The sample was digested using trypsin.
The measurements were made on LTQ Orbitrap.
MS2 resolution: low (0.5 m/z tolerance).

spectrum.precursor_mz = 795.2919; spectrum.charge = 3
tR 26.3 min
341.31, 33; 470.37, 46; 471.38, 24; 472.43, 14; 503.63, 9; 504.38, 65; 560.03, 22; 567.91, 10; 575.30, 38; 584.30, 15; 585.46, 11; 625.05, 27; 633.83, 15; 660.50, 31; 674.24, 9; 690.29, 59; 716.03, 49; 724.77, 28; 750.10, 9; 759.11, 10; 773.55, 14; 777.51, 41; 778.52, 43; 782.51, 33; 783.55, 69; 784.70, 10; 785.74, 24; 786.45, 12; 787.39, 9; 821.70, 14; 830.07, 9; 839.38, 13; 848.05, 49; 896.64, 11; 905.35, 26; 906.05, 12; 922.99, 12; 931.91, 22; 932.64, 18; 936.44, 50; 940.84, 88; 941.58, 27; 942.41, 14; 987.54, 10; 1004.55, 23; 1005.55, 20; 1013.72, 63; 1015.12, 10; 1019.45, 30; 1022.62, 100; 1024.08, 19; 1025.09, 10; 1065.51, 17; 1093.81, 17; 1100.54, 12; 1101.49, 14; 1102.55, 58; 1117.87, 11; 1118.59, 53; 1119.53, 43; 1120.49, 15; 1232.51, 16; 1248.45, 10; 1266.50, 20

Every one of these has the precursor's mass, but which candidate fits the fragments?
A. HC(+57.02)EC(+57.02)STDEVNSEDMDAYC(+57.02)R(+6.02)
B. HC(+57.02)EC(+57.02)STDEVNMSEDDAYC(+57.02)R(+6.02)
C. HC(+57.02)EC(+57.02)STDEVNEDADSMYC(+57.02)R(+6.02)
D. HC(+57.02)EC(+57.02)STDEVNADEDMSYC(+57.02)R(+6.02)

Best fit: A

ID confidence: very high, 99%
Peaks accounted for:
  341.31 y2
  504.38 y3
  560.03 b9++
  575.30 y4
  625.05 y10-H2O++
  633.83 y10++
  660.50 b11++
  674.24 b5
  690.29 y5
  716.03 b12-H2O++
  724.77 b12++
  773.55 b13-H2O++
  782.51 b13++
  848.05 b14++
  896.64 b15-H2O++
  905.35 b15++
  931.91 b16-H2O++
  936.44 y7
  940.84 b16++
  1019.45 b8
  1022.62 b17++
  1065.51 y8
  1100.54 b9-H2O
  1102.55 b18++
  1118.59 b9
  1119.53 b9 M+1
  1232.51 b10
  1266.50 y10